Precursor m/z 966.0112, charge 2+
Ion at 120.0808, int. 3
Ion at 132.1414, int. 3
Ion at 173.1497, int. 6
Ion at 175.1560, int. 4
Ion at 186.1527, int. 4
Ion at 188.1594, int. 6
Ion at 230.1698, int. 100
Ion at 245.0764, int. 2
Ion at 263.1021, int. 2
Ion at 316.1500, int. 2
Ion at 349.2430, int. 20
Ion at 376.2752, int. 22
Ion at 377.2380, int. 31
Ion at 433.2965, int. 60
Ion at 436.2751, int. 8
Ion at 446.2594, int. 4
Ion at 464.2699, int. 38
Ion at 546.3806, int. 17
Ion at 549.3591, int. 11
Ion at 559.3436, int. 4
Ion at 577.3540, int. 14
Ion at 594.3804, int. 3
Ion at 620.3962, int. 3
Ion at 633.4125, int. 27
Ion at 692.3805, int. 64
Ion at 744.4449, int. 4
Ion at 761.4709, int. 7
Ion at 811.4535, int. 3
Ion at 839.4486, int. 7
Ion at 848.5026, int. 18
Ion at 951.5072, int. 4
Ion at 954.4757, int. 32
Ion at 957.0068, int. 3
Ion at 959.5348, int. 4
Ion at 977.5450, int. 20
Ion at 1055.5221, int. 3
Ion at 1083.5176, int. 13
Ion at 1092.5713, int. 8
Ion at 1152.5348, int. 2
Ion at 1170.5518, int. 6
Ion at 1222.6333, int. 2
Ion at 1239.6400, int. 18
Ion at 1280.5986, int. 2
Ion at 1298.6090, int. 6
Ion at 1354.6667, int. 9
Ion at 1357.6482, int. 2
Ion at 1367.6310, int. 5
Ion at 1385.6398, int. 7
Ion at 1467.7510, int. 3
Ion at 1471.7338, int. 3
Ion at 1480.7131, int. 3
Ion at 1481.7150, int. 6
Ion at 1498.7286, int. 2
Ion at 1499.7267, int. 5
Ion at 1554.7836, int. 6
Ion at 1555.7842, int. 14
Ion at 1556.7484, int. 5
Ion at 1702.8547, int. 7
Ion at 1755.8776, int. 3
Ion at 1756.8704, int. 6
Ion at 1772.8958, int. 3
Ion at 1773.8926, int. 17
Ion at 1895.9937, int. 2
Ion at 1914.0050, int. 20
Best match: (+229.16)-FSIDFDESQSIGK(+229.16)
ID confidence: 0.99
Could also be: none
Modifications: a TMT 6/10/11-plex tag on the N-terminus and a TMT 6/10/11-plex tag on K13
Theoretical neutral mass: 1930.0090 Da
Mass error: -0.6 ppm
Backbone bonds with an ion: 12 of 12
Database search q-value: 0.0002
Protein: Glycine--tRNA ligase (glyQS, P67034)
Precursor neutral mass: 1930.008 Da
Order taken from the database: none
Fragment assignments: imm. F at 120.0808, cleaved tag at 230.1698, internal DE at 245.0764, internal DF at 263.1021, internal SID at 316.1500, a(1) at 349.2430, y(1) at 376.2752, b(1) at 377.2380, y(2) at 433.2965, a(2) at 436.2751, b(2)-H2O at 446.2594, b(2) at 464.2699, y(3) at 546.3806, a(3) at 549.3591, b(3)-H2O at 559.3436, b(3) at 577.3540, y(4) at 633.4125, b(4) at 692.3805, y(5)-NH3 at 744.4449, y(5) at 761.4709, a(5) at 811.4535, b(5) at 839.4486, y(6) at 848.5026, b(6) at 954.4757, precursor-H2O++ at 957.0068, y(7)-H2O at 959.5348, y(7) at 977.5450, a(7) at 1055.5221, b(7) at 1083.5176, y(8) at 1092.5713, b(8)-H2O at 1152.5348, b(8) at 1170.5518, y(9) at 1239.6400, b(9)-H2O at 1280.5986, b(9) at 1298.6090, y(10) at 1354.6667, a(10) at 1357.6482, b(10)-H2O at 1367.6310, b(10) at 1385.6398, y(11) at 1467.7510, b(11)-H2O at 1480.7131, b(11) at 1498.7286, y(12) at 1554.7836

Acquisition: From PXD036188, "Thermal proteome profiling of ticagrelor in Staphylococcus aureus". Taxon: Staphylococcus aureus. Experimental condition: tmt mix: ticagrelor doses and temperatures (2D thermal proteome profiling). Peptides were generated by digestion with trypsin. Recorded on Q Exactive.